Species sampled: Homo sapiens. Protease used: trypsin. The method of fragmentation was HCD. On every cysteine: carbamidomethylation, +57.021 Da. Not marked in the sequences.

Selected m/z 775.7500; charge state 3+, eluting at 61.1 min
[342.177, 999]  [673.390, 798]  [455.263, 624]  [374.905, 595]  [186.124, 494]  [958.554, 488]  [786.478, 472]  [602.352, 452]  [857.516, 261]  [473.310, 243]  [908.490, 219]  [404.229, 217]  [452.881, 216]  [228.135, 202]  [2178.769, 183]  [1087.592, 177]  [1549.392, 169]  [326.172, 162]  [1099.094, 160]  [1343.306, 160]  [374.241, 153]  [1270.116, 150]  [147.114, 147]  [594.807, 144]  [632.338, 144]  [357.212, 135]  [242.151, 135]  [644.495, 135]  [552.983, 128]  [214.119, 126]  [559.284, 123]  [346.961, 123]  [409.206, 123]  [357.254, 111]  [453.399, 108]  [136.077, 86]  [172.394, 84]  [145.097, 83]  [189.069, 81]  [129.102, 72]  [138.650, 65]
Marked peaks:
b3: 342.177
y6: 673.390
b4: 455.263
a2: 186.124
y9: 958.554
y7: 786.478
y5: 602.352
y8: 857.516
y4: 473.310
internal VQ: 228.135
y10: 1087.592
internal PEV: 326.172
y3: 374.241
y1: 147.114
y3-NH3: 357.212
internal QL: 242.151
b2: 214.119
y1-H2O: 129.102
Best candidate: NVQLPEVTINEETALAEVNLK isolated at M+1
Estimated confidence: moderate
Next best: NVQLPEVTIN(+0.98)EETALAEVNLK, very low
The 1 Da shift has two readings: isotope or deamidation.
Protein match: Exosome complex component RRP43 (EXOSC8, Q96B26); Location: 162-182